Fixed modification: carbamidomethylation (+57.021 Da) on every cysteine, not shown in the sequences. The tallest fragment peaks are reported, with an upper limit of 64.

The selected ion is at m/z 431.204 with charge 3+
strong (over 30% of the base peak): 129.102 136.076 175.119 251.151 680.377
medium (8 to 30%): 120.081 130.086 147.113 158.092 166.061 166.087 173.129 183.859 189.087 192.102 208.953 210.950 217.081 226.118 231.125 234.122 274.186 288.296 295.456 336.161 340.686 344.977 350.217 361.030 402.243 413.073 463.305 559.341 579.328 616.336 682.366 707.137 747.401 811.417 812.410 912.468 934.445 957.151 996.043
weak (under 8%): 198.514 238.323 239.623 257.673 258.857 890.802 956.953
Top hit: YTDTMTFKER
Match confidence: 0.99
Alternative assignments: none in contention
Modified residues: none
Intensity explained: 33%
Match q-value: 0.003
Assigned peaks:
120.08,immonium F
136.08,immonium Y
158.09,y1-NH3
175.12,y1
579.33,y4
680.38,y5
811.42,y6
912.47,y7

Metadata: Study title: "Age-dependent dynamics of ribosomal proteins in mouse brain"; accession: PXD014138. Origin (species): Mus musculus. Protease: trypsin. Instrument used: Orbitrap Fusion.